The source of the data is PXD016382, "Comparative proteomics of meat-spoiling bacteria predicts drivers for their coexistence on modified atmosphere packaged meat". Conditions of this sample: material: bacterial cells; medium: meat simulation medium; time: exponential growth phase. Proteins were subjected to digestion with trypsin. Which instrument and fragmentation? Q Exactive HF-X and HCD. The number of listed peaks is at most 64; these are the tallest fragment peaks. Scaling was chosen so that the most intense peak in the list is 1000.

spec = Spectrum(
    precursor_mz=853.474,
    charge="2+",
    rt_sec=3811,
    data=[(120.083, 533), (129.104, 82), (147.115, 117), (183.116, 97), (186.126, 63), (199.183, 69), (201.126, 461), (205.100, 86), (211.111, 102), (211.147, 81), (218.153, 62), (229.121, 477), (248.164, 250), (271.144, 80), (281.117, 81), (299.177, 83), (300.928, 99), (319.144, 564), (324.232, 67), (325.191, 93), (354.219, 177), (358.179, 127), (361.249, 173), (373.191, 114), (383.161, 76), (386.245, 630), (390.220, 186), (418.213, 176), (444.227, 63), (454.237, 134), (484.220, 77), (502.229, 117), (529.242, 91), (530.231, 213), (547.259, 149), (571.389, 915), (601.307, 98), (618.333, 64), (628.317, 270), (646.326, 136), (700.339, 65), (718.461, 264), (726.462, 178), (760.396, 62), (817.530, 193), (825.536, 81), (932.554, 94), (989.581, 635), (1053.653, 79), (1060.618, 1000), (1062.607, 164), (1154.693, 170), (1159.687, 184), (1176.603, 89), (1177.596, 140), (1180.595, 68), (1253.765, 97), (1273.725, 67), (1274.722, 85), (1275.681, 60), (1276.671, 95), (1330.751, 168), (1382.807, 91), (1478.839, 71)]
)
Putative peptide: EVFGNVAGDVFPLLTK
Assignment confidence: very high
Modifications: none
Formula: C80H124N18O23
Calculated mass: 1704.9087 Da
Intensity explained: 68%
Backbone bonds with an ion: 13 of 15
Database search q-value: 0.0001
From protein: Mannose-6-phosphate isomerase (manA, A0AAW9JL77)
Order not shown by the fragments: E1-V2, P12-L13
Fragment assignments: 147.115 (y1), 248.164 (y2), 361.249 (y3), 571.389 (y5), 718.461 (y6), 817.530 (y7), 932.554 (y8), 989.581 (y9), 1060.618 (y10), 1159.687 (y11), 1273.725 (y12), 1330.751 (y13), 229.121 (b2), 547.259 (b5), 646.326 (b6), 129.104 (y1-H2O), 211.111 (b2-H2O), 358.179 (b3-H2O), 529.242 (b5-H2O), 530.231 (b5-NH3), 628.317 (b6-H2O), 700.339 (b7-NH3), 201.126 (a2), 618.333 (a6), 205.100 (int FG), 211.147 (int PL), 271.144 (int GNV), 319.144 (int FGN), 324.232 (int PLL), 418.213 (int VFGN), 120.083 (imm. F), 1274.722 (y12 isotope)
Apparently also in the isolation window: NPLEVTDLVPEVIIR [z=2] - 325.191 (b3), 454.237 (b4), 726.462 (y6), 1154.693 (y10), 1253.765 (y11), 1382.807 (y12)